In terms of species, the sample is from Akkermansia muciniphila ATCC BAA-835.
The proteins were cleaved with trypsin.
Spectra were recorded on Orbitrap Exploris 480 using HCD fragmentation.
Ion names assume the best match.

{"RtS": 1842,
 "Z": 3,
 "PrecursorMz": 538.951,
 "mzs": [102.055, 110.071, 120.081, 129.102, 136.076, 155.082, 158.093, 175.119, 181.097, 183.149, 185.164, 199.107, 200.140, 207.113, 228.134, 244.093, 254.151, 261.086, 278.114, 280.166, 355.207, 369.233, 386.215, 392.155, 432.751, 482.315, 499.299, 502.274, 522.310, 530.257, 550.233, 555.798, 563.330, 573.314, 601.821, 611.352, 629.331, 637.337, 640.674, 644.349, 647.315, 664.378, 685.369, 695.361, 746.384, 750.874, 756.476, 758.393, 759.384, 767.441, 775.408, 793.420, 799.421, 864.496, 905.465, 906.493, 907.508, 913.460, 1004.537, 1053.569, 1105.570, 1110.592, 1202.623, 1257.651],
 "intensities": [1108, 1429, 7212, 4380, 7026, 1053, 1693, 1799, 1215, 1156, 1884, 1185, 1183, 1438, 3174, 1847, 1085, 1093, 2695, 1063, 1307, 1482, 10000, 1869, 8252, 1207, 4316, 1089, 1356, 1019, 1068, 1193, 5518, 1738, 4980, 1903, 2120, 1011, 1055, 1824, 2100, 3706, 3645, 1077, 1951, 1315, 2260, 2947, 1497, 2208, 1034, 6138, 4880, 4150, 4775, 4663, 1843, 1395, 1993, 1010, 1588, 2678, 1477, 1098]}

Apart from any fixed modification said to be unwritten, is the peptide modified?
No modification to report.

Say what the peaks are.
110.071: imm. H, 120.081: imm. F, 129.102: y1-18, 200.140: a3, 228.134: b3, 355.207: y3, 502.274: y4, 573.314: y5, 601.821: y11(2+), 637.337: y12(2+), 644.349: y6, 758.393: y7, 905.465: y8, 1004.537: y9, 1105.570: y10, 1202.623: y11

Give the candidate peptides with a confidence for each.
#1 GGINAPTVFNAAFHAK 99%

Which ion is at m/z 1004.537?
The peak at m/z 1004.537 comes from y9, that is, the last 9 residues (VFNAAFHAK), charge 1+.